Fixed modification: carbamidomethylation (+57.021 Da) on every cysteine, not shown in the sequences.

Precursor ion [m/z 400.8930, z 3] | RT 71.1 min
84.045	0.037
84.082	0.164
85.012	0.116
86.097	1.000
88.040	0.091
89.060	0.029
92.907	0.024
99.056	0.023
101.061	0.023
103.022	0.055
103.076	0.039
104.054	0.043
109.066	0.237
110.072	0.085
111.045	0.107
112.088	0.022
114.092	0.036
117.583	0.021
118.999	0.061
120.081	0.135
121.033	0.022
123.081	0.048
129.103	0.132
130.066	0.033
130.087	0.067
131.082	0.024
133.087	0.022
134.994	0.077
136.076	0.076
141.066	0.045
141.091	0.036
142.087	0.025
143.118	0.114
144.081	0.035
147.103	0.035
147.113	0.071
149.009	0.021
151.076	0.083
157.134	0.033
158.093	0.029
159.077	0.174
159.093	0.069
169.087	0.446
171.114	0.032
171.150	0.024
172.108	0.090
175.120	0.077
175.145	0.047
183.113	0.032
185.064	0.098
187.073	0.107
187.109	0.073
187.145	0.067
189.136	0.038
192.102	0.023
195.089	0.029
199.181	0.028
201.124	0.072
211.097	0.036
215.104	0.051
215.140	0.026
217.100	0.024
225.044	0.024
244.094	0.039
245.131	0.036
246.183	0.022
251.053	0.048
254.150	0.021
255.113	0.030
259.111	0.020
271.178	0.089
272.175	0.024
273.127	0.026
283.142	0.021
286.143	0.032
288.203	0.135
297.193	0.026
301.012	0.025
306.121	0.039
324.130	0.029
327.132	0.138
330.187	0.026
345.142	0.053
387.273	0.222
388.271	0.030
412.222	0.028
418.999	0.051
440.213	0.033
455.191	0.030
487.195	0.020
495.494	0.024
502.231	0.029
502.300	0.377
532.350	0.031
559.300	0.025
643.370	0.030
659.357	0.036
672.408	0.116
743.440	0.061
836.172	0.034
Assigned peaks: imm L/I 86.097 | a(1) 88.040 | a(2) 159.077 | y(1)-NH3 172.108 | b(2) 187.073 | y(1) 189.136 | b(3) 244.094 | y(2)-NH3 271.178 | GLD internal 286.143 | y(2) 288.203 | b(4)-H2O 327.132 | b(4) 345.142 | y(3) 387.273 | b(5)-H2O 440.213 | y(4) 502.300 | y(6) 672.408 | y(7) 743.440
Assignment: DAGTIAGLDVVR(+14.02)
Estimated confidence: fairly confident
Modified residues: methylation on R12; Elemental formula: C51H89N15O18; Calculated monoisotopic mass: 1199.6510 Da; Error: +5.1 ppm; Bonds covered: 9 of 11; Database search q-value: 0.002; Order not fixed by the main ion series: D1-A2, G7-L8

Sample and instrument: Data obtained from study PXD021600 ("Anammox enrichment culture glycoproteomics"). Species listed for the study: Candidatus Kuenenia stuttgartensis and Candidatus Brocadia sapporoensis. Sample conditions: material: enrichment culture biomass. Peptides were produced with trypsin as the protease. For these measurements the instrument was Q Exactive and fragmentation was done by HCD.